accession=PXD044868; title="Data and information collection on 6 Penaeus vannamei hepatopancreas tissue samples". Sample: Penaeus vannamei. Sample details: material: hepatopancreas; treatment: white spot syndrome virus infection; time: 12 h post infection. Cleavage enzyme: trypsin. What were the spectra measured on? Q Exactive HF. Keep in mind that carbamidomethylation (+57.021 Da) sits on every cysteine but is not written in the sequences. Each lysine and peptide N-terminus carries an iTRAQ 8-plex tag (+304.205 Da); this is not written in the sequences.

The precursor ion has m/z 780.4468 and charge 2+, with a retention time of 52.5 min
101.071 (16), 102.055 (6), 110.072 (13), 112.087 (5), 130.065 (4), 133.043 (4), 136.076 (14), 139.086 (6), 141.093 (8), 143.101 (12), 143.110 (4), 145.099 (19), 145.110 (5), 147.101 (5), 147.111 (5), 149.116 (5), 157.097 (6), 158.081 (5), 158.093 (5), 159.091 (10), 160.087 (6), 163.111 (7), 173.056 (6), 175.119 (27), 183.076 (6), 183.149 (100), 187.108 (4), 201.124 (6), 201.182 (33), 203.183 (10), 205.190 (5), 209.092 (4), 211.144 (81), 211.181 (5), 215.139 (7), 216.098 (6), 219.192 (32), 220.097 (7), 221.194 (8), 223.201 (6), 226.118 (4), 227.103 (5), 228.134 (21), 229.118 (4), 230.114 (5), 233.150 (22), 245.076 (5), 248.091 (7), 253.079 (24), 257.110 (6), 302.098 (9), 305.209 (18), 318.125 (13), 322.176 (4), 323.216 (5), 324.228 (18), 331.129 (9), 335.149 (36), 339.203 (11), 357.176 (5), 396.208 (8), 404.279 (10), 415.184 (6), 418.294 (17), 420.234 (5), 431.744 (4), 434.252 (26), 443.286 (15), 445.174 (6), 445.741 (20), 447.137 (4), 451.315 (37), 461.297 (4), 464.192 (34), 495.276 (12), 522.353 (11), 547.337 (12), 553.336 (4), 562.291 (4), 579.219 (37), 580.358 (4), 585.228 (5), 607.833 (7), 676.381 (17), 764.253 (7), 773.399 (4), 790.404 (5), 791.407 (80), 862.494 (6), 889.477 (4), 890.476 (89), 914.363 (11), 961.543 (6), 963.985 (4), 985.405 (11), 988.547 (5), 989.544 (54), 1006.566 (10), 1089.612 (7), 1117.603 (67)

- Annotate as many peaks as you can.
  233.150 = y2, 443.286 = y4, 434.252 = b1, 547.337 = b2, 676.381 = b3, 791.407 = b4, 890.476 = b5, 989.544 = b6, 1117.603 = b7, 102.055 = y1-H2O, 215.139 = y2-H2O, 553.336 = y5-H2O, 773.399 = b4-H2O, 961.543 = a6, 1089.612 = a7, 324.228 = internal PII, 339.203 = internal QPI, 101.071 = Q immonium

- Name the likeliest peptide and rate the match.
    ELEDVVQPIIT | high

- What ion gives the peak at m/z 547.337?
  The signal at m/z 547.337 is annotated b2: the first 2 residues (EL), charge 1+.